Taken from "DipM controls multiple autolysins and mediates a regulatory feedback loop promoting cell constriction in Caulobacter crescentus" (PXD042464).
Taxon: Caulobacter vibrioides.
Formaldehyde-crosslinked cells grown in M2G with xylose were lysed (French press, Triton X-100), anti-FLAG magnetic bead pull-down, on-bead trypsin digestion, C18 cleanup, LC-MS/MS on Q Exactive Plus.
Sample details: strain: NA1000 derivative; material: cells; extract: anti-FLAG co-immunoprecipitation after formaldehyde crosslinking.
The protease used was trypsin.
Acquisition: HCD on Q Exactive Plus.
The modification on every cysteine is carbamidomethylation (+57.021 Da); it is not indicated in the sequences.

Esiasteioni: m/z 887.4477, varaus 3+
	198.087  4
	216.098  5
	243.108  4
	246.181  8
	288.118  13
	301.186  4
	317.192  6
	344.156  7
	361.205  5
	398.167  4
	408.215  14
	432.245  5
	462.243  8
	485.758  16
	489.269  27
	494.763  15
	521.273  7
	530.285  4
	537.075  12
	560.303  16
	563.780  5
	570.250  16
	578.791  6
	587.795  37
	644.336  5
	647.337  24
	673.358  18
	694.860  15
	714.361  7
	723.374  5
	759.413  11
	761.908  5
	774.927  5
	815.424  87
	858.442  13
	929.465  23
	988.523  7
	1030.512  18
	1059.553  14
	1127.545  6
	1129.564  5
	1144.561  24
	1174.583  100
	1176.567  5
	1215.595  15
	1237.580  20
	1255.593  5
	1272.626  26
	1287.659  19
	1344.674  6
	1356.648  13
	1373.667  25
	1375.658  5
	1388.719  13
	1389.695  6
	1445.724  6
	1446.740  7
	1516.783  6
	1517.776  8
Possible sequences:
#1 TGFRPTVGATADITGANTNPASAGADVK (confidence 99%)
Modifications: none
Molecular formula: C112H182N34O41
Precursor error: +0.4 ppm
Cleavages seen: 18 of 27
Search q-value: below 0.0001
Protein's organism: Caulobacter vibrioides
Measured neutral mass: 2659.321 Da
Residues whose order the peaks leave open: T1-R4, P5-V7, G8-T10, P20-A21, V27-K28
Identified fragments:
198.087  NT-H2O internal
216.098  NT internal
243.108  GAN internal
246.181  y2+
288.118  TAD internal
344.156  TGAN internal
361.205  y3+
408.215  y9++
432.245  y4+
462.243  b4+
485.758  b10-H2O++
489.269  y5+
494.763  b10++
521.273  b11-H2O++
530.285  b11++
560.303  y6+
563.780  y12-H2O++
578.791  b12-H2O++
587.795  b12++
644.336  b13++
647.337  y7+
694.860  b14++
714.361  b15-H2O++
723.374  b15++
759.413  b7+
815.424  y9+
929.465  y10+
988.523  b10+
1030.512  y11+
1059.553  b11+
1127.545  y12-NH3+
1144.561  y12+
1174.583  b12+
1215.595  y13+
1255.593  y14-NH3+
1272.626  y14+
1287.659  b13+
1356.648  y15-NH3+
1373.667  y15+
1388.719  b14+
1445.724  b15+
1516.783  b16+
1517.776  b16+ iso1